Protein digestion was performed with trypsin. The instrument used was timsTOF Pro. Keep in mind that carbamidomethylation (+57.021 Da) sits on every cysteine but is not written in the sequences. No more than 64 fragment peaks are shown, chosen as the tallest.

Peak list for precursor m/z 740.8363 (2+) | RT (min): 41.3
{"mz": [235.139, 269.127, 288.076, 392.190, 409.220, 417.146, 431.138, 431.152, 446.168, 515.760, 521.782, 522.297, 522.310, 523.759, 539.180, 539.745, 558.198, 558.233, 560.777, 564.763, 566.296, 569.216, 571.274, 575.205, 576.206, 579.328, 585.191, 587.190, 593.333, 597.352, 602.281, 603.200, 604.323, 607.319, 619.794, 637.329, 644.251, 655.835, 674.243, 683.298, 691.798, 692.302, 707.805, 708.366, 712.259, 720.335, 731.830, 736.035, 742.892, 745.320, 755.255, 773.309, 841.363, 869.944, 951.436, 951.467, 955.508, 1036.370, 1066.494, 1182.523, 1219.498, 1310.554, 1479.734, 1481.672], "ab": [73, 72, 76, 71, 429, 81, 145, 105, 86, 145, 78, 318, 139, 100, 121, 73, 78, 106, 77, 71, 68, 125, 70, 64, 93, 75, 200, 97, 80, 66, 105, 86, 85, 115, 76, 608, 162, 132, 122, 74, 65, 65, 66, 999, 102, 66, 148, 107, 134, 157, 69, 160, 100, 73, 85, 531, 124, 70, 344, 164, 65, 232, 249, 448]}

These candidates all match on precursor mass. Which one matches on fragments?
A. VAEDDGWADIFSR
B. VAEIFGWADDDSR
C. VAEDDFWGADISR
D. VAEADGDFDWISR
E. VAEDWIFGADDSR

A fits best.

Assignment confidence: 99%
Peak identities: 392.190 -> y3-NH3, 409.220 -> y3, 431.138 -> int. AEDD, 522.297 -> y4, 569.216 -> b6-H2O, 637.329 -> y5, 708.366 -> y6, 731.830 -> p-H2O(2+), 773.309 -> b7, 951.467 -> y8, 1066.494 -> y9, 1310.554 -> y11